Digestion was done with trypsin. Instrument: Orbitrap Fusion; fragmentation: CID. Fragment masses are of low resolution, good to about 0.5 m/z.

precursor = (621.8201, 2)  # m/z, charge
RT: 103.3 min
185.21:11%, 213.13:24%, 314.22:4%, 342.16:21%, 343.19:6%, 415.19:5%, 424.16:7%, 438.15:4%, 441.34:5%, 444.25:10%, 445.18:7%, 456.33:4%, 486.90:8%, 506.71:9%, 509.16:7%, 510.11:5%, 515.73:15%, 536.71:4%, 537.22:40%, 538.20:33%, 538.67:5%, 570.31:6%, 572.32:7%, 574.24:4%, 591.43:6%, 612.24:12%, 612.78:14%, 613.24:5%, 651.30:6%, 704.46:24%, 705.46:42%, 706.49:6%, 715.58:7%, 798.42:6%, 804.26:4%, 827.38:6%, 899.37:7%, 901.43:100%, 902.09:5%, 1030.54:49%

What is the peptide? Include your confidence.
#1 VLEPSFEFFK: 99%

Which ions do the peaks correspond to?
a2: 185.21
b2: 213.13
a3: 314.22
b3: 342.16
y3-17: 424.16
y3: 441.34
y8-18(2+): 506.71
y8(2+): 515.73
y4: 570.31
y9(2+): 572.32
p-18(2+): 612.78
y6: 804.26
y7: 901.43
y8: 1030.54